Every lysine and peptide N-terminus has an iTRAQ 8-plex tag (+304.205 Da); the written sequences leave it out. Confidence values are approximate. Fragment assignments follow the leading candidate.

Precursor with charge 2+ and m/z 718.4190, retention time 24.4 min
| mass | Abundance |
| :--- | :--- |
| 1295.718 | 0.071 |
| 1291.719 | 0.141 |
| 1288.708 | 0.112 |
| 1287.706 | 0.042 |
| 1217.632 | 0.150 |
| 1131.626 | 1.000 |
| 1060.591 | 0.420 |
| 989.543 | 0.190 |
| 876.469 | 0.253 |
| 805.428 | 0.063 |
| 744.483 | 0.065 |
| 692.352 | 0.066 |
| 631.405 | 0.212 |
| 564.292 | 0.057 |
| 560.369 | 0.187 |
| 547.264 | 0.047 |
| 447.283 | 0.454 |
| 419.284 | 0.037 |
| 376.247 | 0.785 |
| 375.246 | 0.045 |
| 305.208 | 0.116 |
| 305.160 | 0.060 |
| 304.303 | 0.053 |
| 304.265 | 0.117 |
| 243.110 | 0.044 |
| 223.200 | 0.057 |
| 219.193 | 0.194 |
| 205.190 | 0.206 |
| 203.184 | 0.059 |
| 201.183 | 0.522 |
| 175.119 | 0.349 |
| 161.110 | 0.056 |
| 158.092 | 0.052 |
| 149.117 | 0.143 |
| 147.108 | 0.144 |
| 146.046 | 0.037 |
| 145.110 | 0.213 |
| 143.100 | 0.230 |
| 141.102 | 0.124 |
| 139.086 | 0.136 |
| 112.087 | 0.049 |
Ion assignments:
  175.119 y1+ +R
  564.292 y4+ +NQF
  692.352 y5+ +Q
  805.428 y6+ +I
  876.469 y7+ +A
  989.543 y8+ +L
  1060.591 y9+ +A
  376.247 b1+ +A
  447.283 b2+ +A
  560.369 b3+ +L
  631.405 b4+ +A
  744.483 b5+ +I
  158.092 y1-NH3+
  305.160 y2-NH3+
  547.264 y4-NH3+
  419.284 a2+
  243.110 internal-QN
  112.087 imm R-NH3
ID: AALAIQNQFR (99%)
Mods: only the fixed ones
Elemental formula: C57[13C]7H106N19[15N]O17
Backbone bonds with an ion: 7 of 9
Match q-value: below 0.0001
Protein's organism: Acanthochromis polyacanthus

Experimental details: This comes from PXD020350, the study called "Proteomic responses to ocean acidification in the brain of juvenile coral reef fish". The biological material was derived from Acanthochromis polyacanthus. Sample conditions: material: whole brain; time: juvenile, 5 weeks old; extract: protein, tryptic peptides, SCX fractionated; mixed channels: control and elevated CO2 (short-term, long-term, inter-generational) for sensitive and tolerant parental phenotypes. Protease: trypsin. The data come from Q Exactive HF.